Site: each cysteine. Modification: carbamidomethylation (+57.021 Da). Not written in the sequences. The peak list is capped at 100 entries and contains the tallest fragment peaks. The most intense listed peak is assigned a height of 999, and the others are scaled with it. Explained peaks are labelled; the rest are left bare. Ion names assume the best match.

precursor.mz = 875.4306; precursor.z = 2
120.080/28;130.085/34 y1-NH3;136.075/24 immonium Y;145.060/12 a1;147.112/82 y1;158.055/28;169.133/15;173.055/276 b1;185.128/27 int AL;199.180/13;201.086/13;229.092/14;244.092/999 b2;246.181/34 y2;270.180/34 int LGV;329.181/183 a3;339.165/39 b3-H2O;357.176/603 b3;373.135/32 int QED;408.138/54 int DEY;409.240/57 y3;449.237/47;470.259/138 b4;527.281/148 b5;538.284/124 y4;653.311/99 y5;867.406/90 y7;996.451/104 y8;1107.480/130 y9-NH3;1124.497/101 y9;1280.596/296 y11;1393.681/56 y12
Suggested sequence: (+43.01)-EALLGVQEDVDEYVK
ID confidence: fairly confident
Alternative assignments: -
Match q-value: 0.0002; Protein: Reticulocalbin-2 (RCN2, Q14257); Position in protein: 42-56; Neutral mass: 1748.847 Da; Order not fixed by the main ion series: D9-V10

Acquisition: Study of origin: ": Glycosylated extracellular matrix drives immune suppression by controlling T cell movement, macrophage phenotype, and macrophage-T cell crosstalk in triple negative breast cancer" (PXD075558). organism=Homo sapiens. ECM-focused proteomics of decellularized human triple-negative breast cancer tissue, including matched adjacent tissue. Peptides were generated by digestion with trypsin. Mass spectrometer: Q Exactive.